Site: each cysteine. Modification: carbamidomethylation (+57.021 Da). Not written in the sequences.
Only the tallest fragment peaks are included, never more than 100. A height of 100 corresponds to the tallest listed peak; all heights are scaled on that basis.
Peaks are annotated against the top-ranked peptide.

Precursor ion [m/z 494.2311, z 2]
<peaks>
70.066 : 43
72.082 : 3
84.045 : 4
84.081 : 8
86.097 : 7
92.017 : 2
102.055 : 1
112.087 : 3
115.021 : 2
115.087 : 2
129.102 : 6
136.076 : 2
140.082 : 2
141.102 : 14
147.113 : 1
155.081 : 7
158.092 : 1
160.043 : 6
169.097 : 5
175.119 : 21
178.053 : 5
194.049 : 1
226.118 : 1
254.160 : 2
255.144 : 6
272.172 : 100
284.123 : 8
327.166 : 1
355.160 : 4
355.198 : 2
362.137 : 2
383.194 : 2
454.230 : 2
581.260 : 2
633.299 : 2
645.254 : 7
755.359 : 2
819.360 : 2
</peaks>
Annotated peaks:
m/z 175.119: y1
m/z 272.172: y2
m/z 633.299: y5
m/z 819.360: y7
m/z 169.097: b2
m/z 226.118: b3
m/z 355.160: b4
m/z 454.230: b5
m/z 158.092: y1-NH3
m/z 254.160: y2-H2O
m/z 255.144: y2-NH3
m/z 141.102: a2
m/z 327.166: a4
m/z 155.081: int(PG)
m/z 284.123: int(PGE)
m/z 362.137: int(VM(ox)D)
m/z 383.194: int(PGEV)
m/z 645.254: int(PGEVM(ox)D)
m/z 70.066: P immonium
m/z 72.082: V immonium
m/z 84.045: E-H2O immonium
m/z 102.055: E immonium
m/z 112.087: R-NH3 immonium
Peptide: APGEVM(ox)DPR, 0.99
Modifications: oxidation on M6; Chemical formula: C40H66N12O15S; Bond coverage: 6 of 8; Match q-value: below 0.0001; Protein: Vang-like protein 1 (VANGL1, Q8TAA9); Protein's organism: Homo sapiens; Precursor neutral mass: 986.448 Da

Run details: The sample analysed here came from Homo sapiens. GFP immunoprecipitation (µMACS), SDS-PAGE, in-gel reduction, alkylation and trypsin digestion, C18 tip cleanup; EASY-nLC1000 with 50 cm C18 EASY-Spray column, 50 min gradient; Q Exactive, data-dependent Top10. Sample conditions: strain: Flp-In T-REx HEK293; material: cell lysate; genotype: stable expression of EGFP-CALCOCO1; treatment: bait: EGFP-CALCOCO1; extract: GFP immunoprecipitate. The proteins had been digested by trypsin. Fragment spectra were generated by HCD and measured on Q Exactive.